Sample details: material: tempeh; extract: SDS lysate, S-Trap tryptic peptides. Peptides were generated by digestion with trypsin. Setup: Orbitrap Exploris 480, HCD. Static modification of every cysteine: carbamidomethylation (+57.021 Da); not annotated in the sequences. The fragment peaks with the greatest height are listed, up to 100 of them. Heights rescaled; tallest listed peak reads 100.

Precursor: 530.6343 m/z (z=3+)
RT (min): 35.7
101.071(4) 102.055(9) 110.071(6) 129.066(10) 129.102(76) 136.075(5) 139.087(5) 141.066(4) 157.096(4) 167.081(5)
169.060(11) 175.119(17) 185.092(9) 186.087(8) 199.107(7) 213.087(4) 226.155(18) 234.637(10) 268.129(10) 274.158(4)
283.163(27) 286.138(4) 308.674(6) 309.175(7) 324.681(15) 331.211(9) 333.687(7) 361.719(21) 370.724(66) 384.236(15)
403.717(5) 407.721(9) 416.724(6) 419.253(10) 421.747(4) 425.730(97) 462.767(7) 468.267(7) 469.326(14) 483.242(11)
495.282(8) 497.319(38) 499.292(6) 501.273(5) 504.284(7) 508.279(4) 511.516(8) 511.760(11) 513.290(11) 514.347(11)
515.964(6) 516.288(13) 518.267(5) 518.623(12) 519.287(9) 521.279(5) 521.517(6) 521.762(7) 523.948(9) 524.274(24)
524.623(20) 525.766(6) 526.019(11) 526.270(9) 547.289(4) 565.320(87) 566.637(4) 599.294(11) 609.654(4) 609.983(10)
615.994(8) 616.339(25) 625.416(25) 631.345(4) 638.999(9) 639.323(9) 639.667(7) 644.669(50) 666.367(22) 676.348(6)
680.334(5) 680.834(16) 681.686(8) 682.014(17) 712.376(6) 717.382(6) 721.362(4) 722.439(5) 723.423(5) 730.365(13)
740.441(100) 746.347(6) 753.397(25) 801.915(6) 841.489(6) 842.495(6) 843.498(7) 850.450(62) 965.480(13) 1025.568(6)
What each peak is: 110.071 = imm(H); 129.102 = internal GV-CO; 157.096 = internal GV; 167.081 = internal PS-H2O; 175.119 = y1; 185.092 = internal PS; 199.107 = internal TP; 213.087 = internal DP; 234.637 = y4^2; 268.129 = internal PST-H2O; 283.163 = y5^2; 286.138 = internal PST; 324.681 = y6-H2O^2; 331.211 = y3; 333.687 = y6^2; 361.719 = b7-H2O^2; 370.724 = b7^2; 384.236 = b4; 416.724 = y8-H2O^2; 419.253 = b8^2; 425.730 = y8^2; 462.767 = b9^2; 468.267 = y4; 469.326 = a5; 483.242 = y9^2; 497.319 = b5; 504.284 = b10-H2O^2; 513.290 = b10^2; 547.289 = y10^2; 565.320 = y5; 625.416 = b6; 666.367 = y6; 740.441 = b7; 753.397 = y7; 850.450 = y8; 965.480 = y9; 1025.568 = b10
Peptide: RGVAIKDPSTPHGVR [secure, 99%]
Mods: none
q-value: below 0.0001